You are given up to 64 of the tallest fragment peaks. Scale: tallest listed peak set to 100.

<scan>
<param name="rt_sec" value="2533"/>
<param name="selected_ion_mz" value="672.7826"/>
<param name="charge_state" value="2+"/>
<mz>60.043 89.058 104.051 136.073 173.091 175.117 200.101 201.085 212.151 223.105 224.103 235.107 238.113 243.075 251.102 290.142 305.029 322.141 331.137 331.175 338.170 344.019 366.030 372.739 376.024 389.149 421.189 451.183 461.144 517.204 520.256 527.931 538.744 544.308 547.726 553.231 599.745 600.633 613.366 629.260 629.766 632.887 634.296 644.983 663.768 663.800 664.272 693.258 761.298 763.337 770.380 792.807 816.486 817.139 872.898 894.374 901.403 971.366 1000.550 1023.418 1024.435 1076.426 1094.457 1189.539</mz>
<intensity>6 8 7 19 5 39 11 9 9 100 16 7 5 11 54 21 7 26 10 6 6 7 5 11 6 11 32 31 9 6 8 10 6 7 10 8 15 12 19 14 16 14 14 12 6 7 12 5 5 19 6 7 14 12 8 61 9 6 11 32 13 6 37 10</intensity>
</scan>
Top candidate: SYAEMENVMDR (secure)
Chemical formula: C54H85N15O21S2
Mass error: +1.5 ppm
Matched intensity: 62%
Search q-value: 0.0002
Source protein: Mitochondrial pyruvate carrier (L484_012453, W9R8X9)
Location: 253-263
Measured neutral mass: 1343.551 Da
Fragment assignments:
y1: 175.117
y2: 290.142
y3: 421.189
y4: 520.256
y5: 634.296
y6: 763.337
y7: 894.374
y8: 1023.418
y9: 1094.457
y9^2+: 547.726
y10^2+: 629.260
b2: 251.102
b3: 322.141
b4: 451.183
b6-H2O: 693.258
a1: 60.043
a2: 223.105
p-H2O^2+: 663.768
p-NH3^2+: 664.272
internal AE-CO: 173.091
internal AE: 201.085
internal YA: 235.107
imm M: 104.051
imm Y: 136.073
y10^2+ isotope: 629.766

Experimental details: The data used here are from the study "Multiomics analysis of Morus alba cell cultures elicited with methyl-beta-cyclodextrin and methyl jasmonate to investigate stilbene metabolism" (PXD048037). The specimen is from Morus alba. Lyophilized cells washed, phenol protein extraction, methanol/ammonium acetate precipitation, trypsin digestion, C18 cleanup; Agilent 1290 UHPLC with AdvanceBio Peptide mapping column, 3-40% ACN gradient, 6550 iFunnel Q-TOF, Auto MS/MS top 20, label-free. The proteins were cleaved with trypsin. MS instrument: 6550 iFunnel Q-TOF LC/MS | fragmentation: CID.